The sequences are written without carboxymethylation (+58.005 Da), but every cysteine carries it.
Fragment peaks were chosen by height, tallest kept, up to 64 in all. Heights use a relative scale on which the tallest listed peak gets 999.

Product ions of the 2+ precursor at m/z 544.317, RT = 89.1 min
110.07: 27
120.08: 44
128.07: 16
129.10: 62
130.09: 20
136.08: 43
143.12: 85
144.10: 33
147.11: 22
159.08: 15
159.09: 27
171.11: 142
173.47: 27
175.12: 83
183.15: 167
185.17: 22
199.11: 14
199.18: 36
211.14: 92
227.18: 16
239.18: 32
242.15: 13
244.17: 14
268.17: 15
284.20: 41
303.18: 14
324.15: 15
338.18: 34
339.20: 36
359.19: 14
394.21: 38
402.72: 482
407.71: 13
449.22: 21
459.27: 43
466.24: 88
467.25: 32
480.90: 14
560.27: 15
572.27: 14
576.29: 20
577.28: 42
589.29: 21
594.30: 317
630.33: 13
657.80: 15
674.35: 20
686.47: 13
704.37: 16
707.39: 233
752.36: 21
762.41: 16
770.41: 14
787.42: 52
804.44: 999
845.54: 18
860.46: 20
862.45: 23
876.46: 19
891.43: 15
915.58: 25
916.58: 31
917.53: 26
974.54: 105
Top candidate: LGLPLQQYR - very strong
Modified residues: none | Formula: C50H82N14O13 | Theoretical neutral mass: 1086.6186 Da | Intensity explained: 79% | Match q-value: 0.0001 | From protein: Protein phosphatase Slingshot homolog 3 (SSH3, Q8TE77) | Protein positions: 304-312 | Species: Homo sapiens | Neutral mass: 1086.619 Da
Identified fragments: 136.08 Imm-Y; 143.12 a2; 171.11 b2; 175.12 y1; 183.15 int. LP-CO; 211.14 int. LP; 242.15 int. LQ; 268.17 int. GLP; 284.20 b3; 338.18 y2; 339.20 int. PLQ; 394.21 y6-NH3++; 402.72 y6++; 449.22 y3-NH3; 459.27 y7++; 466.24 y3; 576.29 y4-H2O; 577.28 y4-NH3; 594.30 y4; 707.39 y5; 787.42 y6-NH3; 804.44 y6; 917.53 y7; 974.54 y8

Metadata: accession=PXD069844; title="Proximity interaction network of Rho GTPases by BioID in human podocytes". Source species: Homo sapiens. The sample was digested using trypsin. Mass spectrometer used: Orbitrap Fusion.